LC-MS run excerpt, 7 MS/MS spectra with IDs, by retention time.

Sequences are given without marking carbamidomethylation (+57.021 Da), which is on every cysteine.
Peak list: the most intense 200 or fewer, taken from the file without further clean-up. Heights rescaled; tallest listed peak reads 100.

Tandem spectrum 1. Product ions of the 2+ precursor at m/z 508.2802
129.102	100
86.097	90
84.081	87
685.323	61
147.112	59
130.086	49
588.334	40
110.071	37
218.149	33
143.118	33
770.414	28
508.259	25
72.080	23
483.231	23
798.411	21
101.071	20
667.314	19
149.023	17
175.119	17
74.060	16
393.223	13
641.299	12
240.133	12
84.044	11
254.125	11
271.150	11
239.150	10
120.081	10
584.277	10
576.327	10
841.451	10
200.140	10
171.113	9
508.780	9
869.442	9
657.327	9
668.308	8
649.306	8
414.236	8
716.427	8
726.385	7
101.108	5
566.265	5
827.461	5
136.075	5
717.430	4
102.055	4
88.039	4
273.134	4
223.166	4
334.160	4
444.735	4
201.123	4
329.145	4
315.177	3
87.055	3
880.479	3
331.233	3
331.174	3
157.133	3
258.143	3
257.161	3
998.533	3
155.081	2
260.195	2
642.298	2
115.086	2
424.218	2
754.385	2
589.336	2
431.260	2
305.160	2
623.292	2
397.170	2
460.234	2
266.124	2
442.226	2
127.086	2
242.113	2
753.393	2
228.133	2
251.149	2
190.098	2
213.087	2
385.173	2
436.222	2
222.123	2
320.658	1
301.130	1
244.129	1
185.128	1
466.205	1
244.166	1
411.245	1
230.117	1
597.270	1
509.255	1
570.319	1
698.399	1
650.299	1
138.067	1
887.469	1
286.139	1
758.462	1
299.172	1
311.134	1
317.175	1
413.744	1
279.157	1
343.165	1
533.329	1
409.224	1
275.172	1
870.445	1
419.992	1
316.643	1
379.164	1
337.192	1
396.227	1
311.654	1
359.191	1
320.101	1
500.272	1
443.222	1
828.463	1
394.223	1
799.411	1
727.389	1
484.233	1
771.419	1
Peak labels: y1 at 147.112 | y2 at 218.149 | y3 at 331.233 | y5 at 533.329 | b2 at 271.150 | b4 at 483.231 | b5 at 584.277 | b6 at 685.323 | b6++ at 343.165 | b7 at 798.411 | b8 at 869.442 | y1-H2O at 129.102 | y1-NH3 at 130.086 | y2-H2O at 200.140 | y2-NH3 at 201.123 | b2-NH3 at 254.125 | b4-NH3 at 466.205 | b5-H2O at 566.265 | b6-H2O at 667.314 | b6-H2O++ at 334.160 | a1 at 87.055 | a6 at 657.327 | a7 at 770.414 | a8 at 841.451 | imm T at 74.060 | imm K-NH3 at 84.081 | imm L/I at 86.097 | imm D at 88.039 | imm K at 101.108 | b4 13C at 484.233 | a7 13C at 771.419 | b7 13C at 799.411 | b8 13C at 870.445
Candidate peptides:
* NRPDTTIAK (confidence 99%)
Chemical formula: C42H74N14O15 | Theoretical neutral mass: 1014.5458 Da | Backbone bonds with an ion: 6 of 8 | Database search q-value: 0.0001

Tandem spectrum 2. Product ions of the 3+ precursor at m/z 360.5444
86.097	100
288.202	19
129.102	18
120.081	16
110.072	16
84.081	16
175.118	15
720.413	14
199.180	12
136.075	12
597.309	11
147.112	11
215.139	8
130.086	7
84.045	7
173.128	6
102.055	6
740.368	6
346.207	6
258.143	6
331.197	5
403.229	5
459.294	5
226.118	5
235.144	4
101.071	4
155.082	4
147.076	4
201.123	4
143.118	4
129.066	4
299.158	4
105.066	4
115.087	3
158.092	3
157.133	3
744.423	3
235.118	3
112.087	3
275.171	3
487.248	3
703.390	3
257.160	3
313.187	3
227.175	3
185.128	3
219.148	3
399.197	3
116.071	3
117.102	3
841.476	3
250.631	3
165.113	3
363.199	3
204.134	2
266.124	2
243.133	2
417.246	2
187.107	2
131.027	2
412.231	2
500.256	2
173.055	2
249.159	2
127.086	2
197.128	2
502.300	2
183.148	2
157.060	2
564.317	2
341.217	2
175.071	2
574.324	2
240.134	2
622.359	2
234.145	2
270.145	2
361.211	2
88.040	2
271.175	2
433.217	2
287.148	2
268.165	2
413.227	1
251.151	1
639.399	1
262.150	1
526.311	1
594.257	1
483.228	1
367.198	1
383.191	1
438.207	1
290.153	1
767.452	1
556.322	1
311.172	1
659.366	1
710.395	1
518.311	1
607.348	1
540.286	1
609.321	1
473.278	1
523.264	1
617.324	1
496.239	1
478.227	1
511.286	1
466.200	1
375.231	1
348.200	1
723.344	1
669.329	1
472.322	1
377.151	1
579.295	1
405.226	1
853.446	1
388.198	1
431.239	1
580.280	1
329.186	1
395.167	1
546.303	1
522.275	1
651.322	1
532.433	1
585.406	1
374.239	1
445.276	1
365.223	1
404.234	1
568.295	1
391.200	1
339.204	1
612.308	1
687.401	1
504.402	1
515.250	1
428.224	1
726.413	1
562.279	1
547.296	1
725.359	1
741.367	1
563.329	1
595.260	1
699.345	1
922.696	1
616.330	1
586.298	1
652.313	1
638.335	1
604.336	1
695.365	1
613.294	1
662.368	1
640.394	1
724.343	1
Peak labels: y1 at 147.112 | y2 at 275.171 | y3 at 412.231 | y4 at 540.286 | y5 at 669.329 | y6 at 740.368 | y7 at 853.446 | b2 at 227.175 | b7++ at 403.229 | y1-H2O at 129.102 | y1-NH3 at 130.086 | y2-H2O at 257.160 | y2-NH3 at 258.143 | y4-H2O at 522.275 | y4-NH3 at 523.264 | y5-H2O at 651.322 | y6-NH3 at 723.344 | a2 at 199.180 | EQH internal at 395.167 | AEQH internal at 466.200 | imm E-H2O at 84.045 | imm K-NH3 at 84.081 | imm L/I at 86.097 | imm Q at 101.071 | imm E at 102.055 | imm H at 110.072 | y6-NH3 13C at 724.343 | y6 13C at 741.367
Candidate peptides:
* LLIAEQHQK (confidence 99%)
Chemical formula: C48H82N14O14 | Theoretical neutral mass: 1078.6135 Da | Backbone bonds with an ion: 7 of 8 | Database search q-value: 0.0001

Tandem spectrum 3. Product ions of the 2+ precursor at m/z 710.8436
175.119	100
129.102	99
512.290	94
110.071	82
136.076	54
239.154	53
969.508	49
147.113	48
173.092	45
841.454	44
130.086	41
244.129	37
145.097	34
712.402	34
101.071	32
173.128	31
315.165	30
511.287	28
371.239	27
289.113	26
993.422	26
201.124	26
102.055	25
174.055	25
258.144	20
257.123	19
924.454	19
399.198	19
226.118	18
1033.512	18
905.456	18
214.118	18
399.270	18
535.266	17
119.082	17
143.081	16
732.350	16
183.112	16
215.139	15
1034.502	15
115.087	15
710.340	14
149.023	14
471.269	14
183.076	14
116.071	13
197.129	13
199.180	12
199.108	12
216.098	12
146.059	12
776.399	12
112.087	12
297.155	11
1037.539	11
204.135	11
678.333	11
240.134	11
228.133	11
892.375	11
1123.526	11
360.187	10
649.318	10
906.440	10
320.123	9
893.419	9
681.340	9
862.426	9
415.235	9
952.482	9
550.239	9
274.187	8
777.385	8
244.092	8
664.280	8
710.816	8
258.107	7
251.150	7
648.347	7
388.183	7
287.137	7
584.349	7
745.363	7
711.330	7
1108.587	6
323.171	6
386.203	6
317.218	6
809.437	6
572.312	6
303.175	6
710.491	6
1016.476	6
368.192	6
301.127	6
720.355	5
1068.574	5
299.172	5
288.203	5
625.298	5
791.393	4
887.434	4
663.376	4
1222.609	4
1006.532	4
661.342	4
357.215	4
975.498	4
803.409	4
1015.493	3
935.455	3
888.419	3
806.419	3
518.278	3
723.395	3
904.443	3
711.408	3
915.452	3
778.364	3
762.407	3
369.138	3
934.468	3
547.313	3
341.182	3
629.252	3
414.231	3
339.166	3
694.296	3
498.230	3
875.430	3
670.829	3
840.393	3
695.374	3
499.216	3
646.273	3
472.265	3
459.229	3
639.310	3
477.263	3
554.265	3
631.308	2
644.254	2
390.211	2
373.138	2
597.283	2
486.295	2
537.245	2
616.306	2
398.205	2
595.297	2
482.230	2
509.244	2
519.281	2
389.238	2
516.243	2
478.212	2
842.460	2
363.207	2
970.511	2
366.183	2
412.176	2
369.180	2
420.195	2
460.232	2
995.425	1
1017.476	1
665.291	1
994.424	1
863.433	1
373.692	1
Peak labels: y1 at 175.119 | y2 at 274.187 | y4 at 535.266 | y5 at 648.347 | y6 at 776.399 | y7 at 905.456 | y8 at 1033.512 | b3 at 289.113 | b4 at 388.183 | b5 at 516.243 | y4-CH4SO at 471.269 | y5-CH4SO at 584.349 | y7-CH4SO at 841.454 | y7-H2O at 887.434 | y7-NH3 at 888.419 | y8-CH4SO at 969.508 | y8-H2O at 1015.493 | y8-NH3 at 1016.476 | y9-CH4SO at 1068.574 | b5-H2O at 498.230 | b5-NH3 at 499.216 | a4 at 360.187 | imm Q at 101.071 | imm E at 102.055 | imm R-NH3 at 112.087 | y7-CH4SO 13C at 842.460 | y8-CH4SO 13C at 970.511 | y8-NH3 13C at 1017.476
Candidate peptides:
* SSNVQEQINM[Oxidation]VR (confidence 90%)
Chemical formula: C56H97N19O22S | Theoretical neutral mass: 1419.6776 Da | Backbone bonds with an ion: 8 of 11 | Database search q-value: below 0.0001

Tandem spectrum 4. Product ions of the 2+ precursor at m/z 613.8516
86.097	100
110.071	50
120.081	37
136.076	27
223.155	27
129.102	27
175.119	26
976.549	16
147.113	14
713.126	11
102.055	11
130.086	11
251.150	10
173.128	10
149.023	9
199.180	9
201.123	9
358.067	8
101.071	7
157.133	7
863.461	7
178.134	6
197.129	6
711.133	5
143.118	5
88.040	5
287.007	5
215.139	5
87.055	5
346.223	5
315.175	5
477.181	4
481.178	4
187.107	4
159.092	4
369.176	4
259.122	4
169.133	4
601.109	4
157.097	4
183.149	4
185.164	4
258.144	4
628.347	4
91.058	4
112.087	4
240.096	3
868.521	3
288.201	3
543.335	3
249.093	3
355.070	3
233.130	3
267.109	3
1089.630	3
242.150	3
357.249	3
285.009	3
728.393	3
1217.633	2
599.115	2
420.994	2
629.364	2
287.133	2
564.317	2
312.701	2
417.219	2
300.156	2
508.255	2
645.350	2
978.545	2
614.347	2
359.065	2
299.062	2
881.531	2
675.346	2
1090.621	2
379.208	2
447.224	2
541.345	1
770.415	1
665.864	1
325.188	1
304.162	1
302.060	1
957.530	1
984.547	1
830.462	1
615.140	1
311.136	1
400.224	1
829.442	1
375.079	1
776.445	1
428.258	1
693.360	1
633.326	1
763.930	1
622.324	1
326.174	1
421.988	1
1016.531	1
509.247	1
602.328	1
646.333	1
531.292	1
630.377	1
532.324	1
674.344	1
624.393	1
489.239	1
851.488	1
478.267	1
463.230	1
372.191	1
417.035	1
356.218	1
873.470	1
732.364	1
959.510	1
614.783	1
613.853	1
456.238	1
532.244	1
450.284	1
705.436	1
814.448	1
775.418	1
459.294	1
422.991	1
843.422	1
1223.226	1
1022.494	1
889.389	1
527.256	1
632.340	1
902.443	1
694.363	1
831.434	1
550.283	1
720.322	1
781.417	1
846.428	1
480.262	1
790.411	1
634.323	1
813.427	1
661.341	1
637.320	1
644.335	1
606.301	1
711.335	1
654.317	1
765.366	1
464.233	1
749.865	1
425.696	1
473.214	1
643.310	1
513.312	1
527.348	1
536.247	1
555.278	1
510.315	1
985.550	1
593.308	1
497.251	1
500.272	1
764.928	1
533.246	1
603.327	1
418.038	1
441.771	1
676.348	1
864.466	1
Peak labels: y1 at 175.119 | y2 at 304.162 | y4 at 564.317 | y5 at 693.360 | y7 at 863.461 | y8 at 976.549 | y9 at 1089.630 | b2 at 251.150 | y2-NH3 at 287.133 | y3-NH3 at 400.224 | y5-H2O at 675.346 | y7-NH3 at 846.428 | y8-NH3 at 959.510 | y8-NH3++ at 480.262 | b3-H2O at 346.223 | a2 at 223.155 | parent++ at 613.853 | GIE internal at 300.156 | GIEF internal at 447.224 | imm L/I at 86.097 | imm E at 102.055 | imm H at 110.071 | imm R-NH3 at 112.087 | imm F at 120.081 | y5-H2O 13C at 676.348 | y5 13C at 694.363 | y7 13C at 864.466
Candidate peptides:
* HIIGIEFIER (confidence 90%)
Chemical formula: C57H91N15O15 | Theoretical neutral mass: 1225.6819 Da | Backbone bonds with an ion: 7 of 9 | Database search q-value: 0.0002

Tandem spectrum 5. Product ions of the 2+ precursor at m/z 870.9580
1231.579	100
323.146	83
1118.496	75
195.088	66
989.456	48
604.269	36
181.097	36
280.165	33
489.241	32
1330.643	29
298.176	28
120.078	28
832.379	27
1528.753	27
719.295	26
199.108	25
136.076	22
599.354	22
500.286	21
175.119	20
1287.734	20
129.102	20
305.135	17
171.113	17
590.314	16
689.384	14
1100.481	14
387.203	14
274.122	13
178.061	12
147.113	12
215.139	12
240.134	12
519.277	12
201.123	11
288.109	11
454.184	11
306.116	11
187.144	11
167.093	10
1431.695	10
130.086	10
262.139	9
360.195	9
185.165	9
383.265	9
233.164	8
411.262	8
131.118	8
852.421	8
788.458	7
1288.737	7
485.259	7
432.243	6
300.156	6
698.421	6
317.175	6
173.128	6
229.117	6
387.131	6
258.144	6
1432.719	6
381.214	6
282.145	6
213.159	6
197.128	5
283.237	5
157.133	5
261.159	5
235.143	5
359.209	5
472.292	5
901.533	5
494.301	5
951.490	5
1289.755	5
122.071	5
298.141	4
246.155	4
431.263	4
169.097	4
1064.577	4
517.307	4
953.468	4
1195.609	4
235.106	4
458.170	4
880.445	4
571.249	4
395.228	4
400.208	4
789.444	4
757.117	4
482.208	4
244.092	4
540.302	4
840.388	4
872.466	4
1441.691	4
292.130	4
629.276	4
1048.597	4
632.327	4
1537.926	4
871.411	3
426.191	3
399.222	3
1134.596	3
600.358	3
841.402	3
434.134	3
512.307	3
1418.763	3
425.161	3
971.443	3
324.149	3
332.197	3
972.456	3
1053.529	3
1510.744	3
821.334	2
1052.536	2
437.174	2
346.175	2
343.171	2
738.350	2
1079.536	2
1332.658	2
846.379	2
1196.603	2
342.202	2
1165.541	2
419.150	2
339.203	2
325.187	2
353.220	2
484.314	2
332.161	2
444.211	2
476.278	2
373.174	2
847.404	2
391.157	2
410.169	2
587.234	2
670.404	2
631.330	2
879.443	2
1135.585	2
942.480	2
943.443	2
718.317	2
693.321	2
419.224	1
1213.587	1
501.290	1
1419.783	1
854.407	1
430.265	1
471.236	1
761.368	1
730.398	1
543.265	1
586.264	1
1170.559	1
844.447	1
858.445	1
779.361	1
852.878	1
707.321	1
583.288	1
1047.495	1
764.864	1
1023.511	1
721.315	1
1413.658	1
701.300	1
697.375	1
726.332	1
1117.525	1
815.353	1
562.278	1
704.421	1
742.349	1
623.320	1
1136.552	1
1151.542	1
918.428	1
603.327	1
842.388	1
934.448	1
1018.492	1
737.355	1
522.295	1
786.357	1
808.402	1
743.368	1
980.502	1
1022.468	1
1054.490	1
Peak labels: y1 at 147.113 | y2 at 262.139 | y4 at 432.243 | y5 at 519.277 | y6 at 590.314 | y7 at 689.384 | y8 at 788.458 | y9 at 901.533 | y10 at 1048.597 | y13 at 1287.734 | y14 at 1418.763 | b2 at 195.088 | b3 at 323.146 | b4 at 454.184 | b7 at 693.321 | b8 at 840.388 | b9 at 953.468 | b10 at 1052.536 | y1-H2O at 129.102 | y1-NH3 at 130.086 | b3-H2O at 305.135 | b3-NH3 at 306.116 | b6-H2O at 604.269 | a2 at 167.093 | a4 at 426.191 | PAA internal at 240.134 | VAS internal at 258.144 | AFL internal at 332.197 | SGLD internal at 373.174 | LVVA internal at 383.265 | PAAF internal at 387.203 | AFLV internal at 431.263 | PAAFL internal at 500.286 | PAAFLV internal at 599.354 | imm F at 120.078 | b3 13C at 324.149 | PAAFL internal 13C at 501.290 | PAAFLV internal 13C at 600.358 | y13 13C at 1288.737
Candidate peptides:
* GHQMPAAFLVVASGLDK (confidence 99%)
Chemical formula: C78H125N21O22S | Theoretical neutral mass: 1739.9029 Da | Backbone bonds with an ion: 12 of 16 | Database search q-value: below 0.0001

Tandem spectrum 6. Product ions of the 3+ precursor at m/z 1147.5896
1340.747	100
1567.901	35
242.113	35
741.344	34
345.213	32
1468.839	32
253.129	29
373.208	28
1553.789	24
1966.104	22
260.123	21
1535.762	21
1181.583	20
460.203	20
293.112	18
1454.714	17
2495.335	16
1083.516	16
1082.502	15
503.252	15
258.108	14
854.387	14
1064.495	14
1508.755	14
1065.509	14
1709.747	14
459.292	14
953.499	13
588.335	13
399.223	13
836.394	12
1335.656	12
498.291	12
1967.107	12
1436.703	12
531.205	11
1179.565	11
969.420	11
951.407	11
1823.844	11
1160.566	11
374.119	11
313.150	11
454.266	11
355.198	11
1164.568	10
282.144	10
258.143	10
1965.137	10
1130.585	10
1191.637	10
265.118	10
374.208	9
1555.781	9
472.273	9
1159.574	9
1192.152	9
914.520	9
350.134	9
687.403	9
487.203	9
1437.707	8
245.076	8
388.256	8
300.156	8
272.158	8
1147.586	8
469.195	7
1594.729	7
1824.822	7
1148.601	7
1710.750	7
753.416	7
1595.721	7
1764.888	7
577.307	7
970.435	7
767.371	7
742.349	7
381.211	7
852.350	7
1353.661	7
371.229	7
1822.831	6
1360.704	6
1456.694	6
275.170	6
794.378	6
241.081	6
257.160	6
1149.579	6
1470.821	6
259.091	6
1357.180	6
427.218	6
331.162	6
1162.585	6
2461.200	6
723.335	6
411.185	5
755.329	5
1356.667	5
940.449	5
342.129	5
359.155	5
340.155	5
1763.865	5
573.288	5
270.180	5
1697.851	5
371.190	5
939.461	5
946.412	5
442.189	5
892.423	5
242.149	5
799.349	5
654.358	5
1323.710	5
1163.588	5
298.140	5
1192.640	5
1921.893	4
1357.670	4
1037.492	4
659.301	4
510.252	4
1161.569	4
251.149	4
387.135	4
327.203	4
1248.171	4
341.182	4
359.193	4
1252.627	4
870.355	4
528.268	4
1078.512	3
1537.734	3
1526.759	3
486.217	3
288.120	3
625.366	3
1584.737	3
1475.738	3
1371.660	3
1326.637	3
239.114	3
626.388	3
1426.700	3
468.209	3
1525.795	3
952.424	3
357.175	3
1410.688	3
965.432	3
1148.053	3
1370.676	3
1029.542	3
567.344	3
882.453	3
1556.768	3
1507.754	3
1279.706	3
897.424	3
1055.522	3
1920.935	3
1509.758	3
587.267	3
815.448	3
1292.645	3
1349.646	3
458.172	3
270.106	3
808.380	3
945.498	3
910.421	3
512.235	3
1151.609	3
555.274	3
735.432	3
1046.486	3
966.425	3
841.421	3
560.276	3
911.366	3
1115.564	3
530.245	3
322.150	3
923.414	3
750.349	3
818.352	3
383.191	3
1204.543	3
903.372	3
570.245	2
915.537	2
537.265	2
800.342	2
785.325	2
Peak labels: y2 at 275.170 | y3 at 388.256 | y4 at 459.292 | y5 at 588.335 | y6 at 687.403 | y7 at 815.448 | y8 at 914.520 | y9 at 1029.542 | y10 at 1130.585 | y12 at 1340.747 | y13 at 1468.839 | y14 at 1567.901 | y18 at 1966.104 | y22++ at 1191.637 | y23 at 2495.335 | y23++ at 1248.171 | y28++ at 1555.781 | b3 at 331.162 | b4 at 460.203 | b5 at 573.288 | b8 at 946.412 | y2-H2O at 257.160 | y2-NH3 at 258.143 | y3-NH3 at 371.229 | y7-H2O++ at 399.223 | y12-NH3 at 1323.710 | b3-H2O at 313.150 | b4-H2O at 442.189 | b5-H2O at 555.274 | b7-H2O at 799.349 | b7-NH3 at 800.342 | parent+++ at 1147.586 | GET-H2O internal at 270.106 | EIG-H2O internal at 282.144 | GET internal at 288.120 | EIG internal at 300.156 | VQV internal at 327.203 | QVE internal at 357.175 | TQE internal at 359.155 | QEL internal at 371.190 | DEE internal at 374.119 | PLTD internal at 427.218 | QELD internal at 486.217 | ELDE internal at 487.203 | PTTVV internal at 498.291 | PTTVVK internal at 626.388 | y18 13C at 1967.107
Candidate peptides:
* TTQELDEEIGETEPTTVVKPLTDVQVEALQK (confidence 99%)
Chemical formula: C148H246N36O57 | Theoretical neutral mass: 3439.7458 Da | Backbone bonds with an ion: 18 of 30 | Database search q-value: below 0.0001

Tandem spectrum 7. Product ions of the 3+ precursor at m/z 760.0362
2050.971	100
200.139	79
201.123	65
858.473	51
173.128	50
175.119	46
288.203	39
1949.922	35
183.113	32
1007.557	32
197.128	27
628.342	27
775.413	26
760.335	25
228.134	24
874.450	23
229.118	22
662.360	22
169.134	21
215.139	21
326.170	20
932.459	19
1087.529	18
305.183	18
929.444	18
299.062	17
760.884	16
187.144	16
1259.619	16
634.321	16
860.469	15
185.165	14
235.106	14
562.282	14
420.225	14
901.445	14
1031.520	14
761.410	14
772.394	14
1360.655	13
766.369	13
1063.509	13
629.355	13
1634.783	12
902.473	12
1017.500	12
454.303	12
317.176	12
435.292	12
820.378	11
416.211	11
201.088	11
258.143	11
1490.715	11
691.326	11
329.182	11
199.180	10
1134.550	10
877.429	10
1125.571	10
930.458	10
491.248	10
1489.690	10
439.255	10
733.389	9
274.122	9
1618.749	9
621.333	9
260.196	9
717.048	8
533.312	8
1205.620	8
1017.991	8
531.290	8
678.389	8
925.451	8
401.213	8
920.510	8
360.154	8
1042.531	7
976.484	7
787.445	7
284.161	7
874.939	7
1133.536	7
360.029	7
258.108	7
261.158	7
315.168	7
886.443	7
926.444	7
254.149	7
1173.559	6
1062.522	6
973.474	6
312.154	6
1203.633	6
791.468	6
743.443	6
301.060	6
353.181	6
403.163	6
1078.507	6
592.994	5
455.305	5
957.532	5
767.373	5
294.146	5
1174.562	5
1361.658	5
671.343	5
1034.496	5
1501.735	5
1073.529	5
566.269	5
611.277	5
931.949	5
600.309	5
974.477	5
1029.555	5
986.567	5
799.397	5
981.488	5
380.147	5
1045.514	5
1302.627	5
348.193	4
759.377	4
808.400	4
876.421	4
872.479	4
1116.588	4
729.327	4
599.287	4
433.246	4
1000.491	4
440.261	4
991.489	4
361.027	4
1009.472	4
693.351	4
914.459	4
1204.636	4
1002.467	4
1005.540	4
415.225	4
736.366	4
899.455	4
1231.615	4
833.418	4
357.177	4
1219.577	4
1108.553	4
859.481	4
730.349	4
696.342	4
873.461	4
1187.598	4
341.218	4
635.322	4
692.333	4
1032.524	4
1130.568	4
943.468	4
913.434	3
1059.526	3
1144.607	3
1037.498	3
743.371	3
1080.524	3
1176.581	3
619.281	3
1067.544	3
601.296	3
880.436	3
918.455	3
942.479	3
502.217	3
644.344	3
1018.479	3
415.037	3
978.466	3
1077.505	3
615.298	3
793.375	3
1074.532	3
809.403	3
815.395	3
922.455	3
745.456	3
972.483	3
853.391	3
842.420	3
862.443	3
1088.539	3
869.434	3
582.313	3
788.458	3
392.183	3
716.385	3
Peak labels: y3 at 305.183 | y4 at 433.246 | y5 at 562.282 | y6 at 691.326 | y9 at 1034.496 | y14 at 1634.783 | y16++ at 931.949 | y17 at 1949.922 | y18 at 2050.971 | b2 at 228.134 | b3 at 329.182 | b4 at 416.211 | y2-NH3 at 201.123 | y4-H2O at 415.225 | y11-NH3 at 1302.627 | y13-H2O at 1501.735 | y19-H2O++ at 1073.529 | b3-NH3 at 312.154 | b17-H2O++ at 978.466 | a2 at 200.139 | y6 13C at 692.333
Candidate peptides:
* NLTSDLDSLRETLEEEQSAK (confidence 90%)
Chemical formula: C93H156N26O40 | Theoretical neutral mass: 2277.0972 Da | Backbone bonds with an ion: 9 of 19 | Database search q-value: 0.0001
Probable second peptide in the scan: TVNLSHNYLTEFPVELCLK [z=3] - y2 at 260.196 | b3 at 315.168 | y3 at 420.225 | y4 at 533.312 | y7 at 858.473 | b8 at 929.444 | y8 at 1005.540 | b9 at 1042.531

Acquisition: The material is from Schistosoma mansoni. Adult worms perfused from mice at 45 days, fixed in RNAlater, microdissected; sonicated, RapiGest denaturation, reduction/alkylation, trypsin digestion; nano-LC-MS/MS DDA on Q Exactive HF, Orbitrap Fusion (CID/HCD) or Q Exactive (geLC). Recorded for this sample: material: male posterior third (back end); time: adult, 45 days after mouse infection; sex: male. Enzymatic digestion was performed using trypsin.